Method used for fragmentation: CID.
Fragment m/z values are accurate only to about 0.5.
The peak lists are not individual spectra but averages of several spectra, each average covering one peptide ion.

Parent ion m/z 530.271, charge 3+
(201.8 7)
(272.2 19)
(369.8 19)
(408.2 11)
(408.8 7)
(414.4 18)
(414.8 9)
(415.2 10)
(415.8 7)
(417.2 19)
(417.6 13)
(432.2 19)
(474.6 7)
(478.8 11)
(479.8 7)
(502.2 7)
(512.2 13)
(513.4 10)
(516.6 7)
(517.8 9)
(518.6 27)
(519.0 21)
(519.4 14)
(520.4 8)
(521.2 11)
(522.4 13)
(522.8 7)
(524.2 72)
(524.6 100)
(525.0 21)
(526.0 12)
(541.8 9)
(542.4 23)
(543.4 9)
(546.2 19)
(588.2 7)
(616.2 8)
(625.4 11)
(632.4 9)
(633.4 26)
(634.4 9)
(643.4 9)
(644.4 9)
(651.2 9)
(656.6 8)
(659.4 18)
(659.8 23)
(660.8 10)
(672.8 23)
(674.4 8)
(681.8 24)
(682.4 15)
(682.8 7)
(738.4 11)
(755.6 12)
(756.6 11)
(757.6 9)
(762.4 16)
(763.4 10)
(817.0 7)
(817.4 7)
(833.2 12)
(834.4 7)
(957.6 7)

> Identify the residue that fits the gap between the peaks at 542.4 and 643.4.
A residue mass of 101.0, that of threonine (T), matches the observed gap of 101.0.

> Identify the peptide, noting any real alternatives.
LLSDITIAESNC(cam)PR
Estimated probability: 99%

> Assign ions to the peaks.
633.4 (y5); 681.8 (y12++); 542.4 (b5); 546.2 (y4); 432.2 (y3); 272.2 (y2); 417.2 (y7++); 414.4 (b8++); 659.4 (b12++); 762.4 (y6); 522.4 (b10++); 833.2 (y7); 738.4 (y13++ or b7-H2O); 478.8 (b9++); 625.4 (b6-H2O); 763.4 (y6 M+1); 643.4 (b6); 634.4 (y5 M+1); 543.4 (b5 M+1)

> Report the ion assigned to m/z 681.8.
m/z 681.8 is identified as y12++, representing the last 12 residues (SDITIAESNCPR), charge 2+.